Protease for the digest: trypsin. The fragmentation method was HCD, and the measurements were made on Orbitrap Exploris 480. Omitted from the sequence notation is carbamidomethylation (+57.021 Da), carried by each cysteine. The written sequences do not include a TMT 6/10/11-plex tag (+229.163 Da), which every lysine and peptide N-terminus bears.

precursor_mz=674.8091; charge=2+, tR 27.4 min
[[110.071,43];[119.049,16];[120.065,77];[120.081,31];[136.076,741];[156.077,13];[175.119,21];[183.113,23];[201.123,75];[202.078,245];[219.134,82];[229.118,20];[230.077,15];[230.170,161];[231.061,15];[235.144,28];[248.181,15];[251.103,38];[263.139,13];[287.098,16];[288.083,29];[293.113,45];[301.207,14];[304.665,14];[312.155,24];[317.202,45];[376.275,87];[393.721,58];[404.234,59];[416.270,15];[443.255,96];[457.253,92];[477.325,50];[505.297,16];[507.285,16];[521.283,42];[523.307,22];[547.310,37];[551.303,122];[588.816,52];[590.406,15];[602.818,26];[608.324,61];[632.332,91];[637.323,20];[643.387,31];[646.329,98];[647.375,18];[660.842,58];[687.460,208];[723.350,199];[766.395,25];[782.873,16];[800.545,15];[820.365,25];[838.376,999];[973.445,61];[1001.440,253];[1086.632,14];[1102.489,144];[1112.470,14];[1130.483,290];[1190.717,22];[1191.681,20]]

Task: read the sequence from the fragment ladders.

The precursor ion at m/z 674.8091 carries charge 2+, so its neutral mass is 1347.604 Da.

b-ion series, N-terminus onward, starting at 1.007 (a proton):
b1 317.202: +316.195 = S with the terminal +229.16
b2 404.234: +87.032 = S
b3 551.303: +147.069 = F
b4 608.324: +57.021 = G
b5 723.350: +115.026 = D
b6 838.376: +115.026 = D
b7 1001.440: +163.064 = Y
b8 1130.483: +129.043 = E
What is left from the last b ion to MH+ less water: 200.12 = possibly L/I + S, or T + V

Together the steps give SSFGDDYE[200.12 Da], with each open stretch written as its mass.

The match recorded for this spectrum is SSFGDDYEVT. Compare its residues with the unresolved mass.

200.12 = VT (calculated 200.116)
The peptide's calculated mass is 1347.603 Da.

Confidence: 99%
Peak assignments: y1 (120.07); imm(F) (120.08); imm(Y) (136.08); y2-18 (201.12); y2 (219.13); int EV (229.12); cleaved tag (230.17); int DD (231.06); int GDD (288.08); int YE (293.11); b1 (317.20); b2 (404.23); a3 (523.31); b3 (551.30); b4 (608.32); b5 (723.35); b6-18 (820.37); b6 (838.38); a7 (973.45); b7 (1001.44); a8 (1102.49); b8-18 (1112.47); b8 (1130.48)